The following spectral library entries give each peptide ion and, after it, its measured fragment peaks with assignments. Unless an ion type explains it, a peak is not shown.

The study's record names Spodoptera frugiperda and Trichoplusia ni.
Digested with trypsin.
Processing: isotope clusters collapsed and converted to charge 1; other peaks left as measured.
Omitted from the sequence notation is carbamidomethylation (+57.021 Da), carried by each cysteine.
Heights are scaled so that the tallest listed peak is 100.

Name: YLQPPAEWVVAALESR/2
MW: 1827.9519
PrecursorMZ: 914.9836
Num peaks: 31
136.08 12 Imm-Y
141.10 2 int(PA-28)
169.10 3 int(PA)
175.12 3 y1
195.11 1 int(PP)
242.15 2 int(LQ)
249.16 17 a2
262.15 9 y2
266.15 3 int(PPA)
277.15 8 b2
298.14 8 int(PAE)
391.19 2 y3
395.19 6 int(PPAE)
405.21 3 b3
484.22 3 int(PAEW)
504.28 2 y4
575.31 4 y5
581.27 3 int(PPAEW)
583.29 3 int(PAEWV)
646.35 7 y6
652.34 1 b6-18
680.34 4 int(PPAEWV)
745.42 12 y7
844.49 10 y8
1030.57 13 y9
1159.61 6 y10
1230.65 5 y11
1327.70 23 y12
1424.75 100 y13
1534.80 5 y14-18
1535.78 3 y14-17
P(correct): 0.99

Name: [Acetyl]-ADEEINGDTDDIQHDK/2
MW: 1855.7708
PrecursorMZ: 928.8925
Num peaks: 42
110.07 9 Imm-H
114.06 15 b1
129.10 3 y1-18
130.09 3 y1-17
147.11 6 y1
172.07 3 int(NG)
217.08 13 int(DT)
227.07 3 int(DE-18)
229.08 51 b2
241.08 8 int(EE-18)
245.08 100 int(DE)
253.09 18 int(HD)
259.09 32 int(EE)
262.14 15 y2
330.13 11 a3
332.11 3 int(DTD)
340.11 6 b3-18
356.11 20 int(DEE-18)
358.12 82 b3
374.12 54 int(DEE)
381.15 3 int(QHD)
381.19 5 y3-18
399.20 42 y3
469.15 7 b4-18
487.17 47 b4
494.24 3 int(DIQH)
509.25 10 y4-18
510.23 17 y4-17
527.26 16 y4
640.34 18 y5
755.37 15 y6
870.39 8 y7
953.43 4 y8-18
971.44 22 y8
1086.47 8 y9
1125.48 5 y10-18
1143.49 32 y10
1239.53 3 y11-18
1240.51 21 y11-17
1257.53 45 y11
1353.59 7 y12-17
1370.62 13 y12
P(correct): 0.99

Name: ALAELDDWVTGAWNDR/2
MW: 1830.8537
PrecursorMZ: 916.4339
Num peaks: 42
157.13 43 a2
159.09 14 Imm-W
173.09 8 int(AE-28)
175.12 51 y1
185.13 68 b2
201.09 42 int(AE)
215.14 5 int(EL-28)
225.12 3 int(EL-18)
243.13 4 int(EL)
256.17 41 b3
290.15 8 y2
302.11 6 int(DW)
314.17 27 int(LAE)
344.14 8 int(LDD)
357.21 11 a4
385.21 28 b4
387.16 6 y3-17
404.19 14 y3
417.14 6 int(DDW)
427.25 3 int(LAEL)
429.20 6 int(AELD)
470.30 5 a5
473.19 3 int(ELDD)
498.29 3 b5
530.23 3 int(LDDW)
573.24 5 y4-17
590.27 25 y4
661.30 12 y5
701.30 5 y6-17
718.33 48 y6
728.34 4 b7
802.35 6 y7-17
819.37 100 y7
901.42 3 y8-17
918.44 60 y8
1104.52 53 y9
1219.55 35 y10
1316.55 5 y11-18
1334.57 49 y11
1447.66 28 y12
1576.70 9 y13
1647.74 7 y14
P(correct): 0.99

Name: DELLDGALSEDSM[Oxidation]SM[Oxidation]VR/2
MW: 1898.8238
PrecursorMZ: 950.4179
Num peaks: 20
175.12 30 y1
217.08 17 a2
244.10 12 int(DGA)
245.08 100 b2
342.20 10 int(LLD)
357.18 9 int(LDGA)
358.16 53 b3
678.33 12 y6-64
714.33 8 b7
742.32 10 y6
793.35 10 y7-64
857.35 7 y7
922.39 12 y8-64
1009.42 40 y9-64
1073.42 23 y9
1122.51 27 y10-64
1250.57 18 y12-64
1314.57 8 y12
1365.60 20 y13-64
1429.59 8 y13
P(correct): 0.99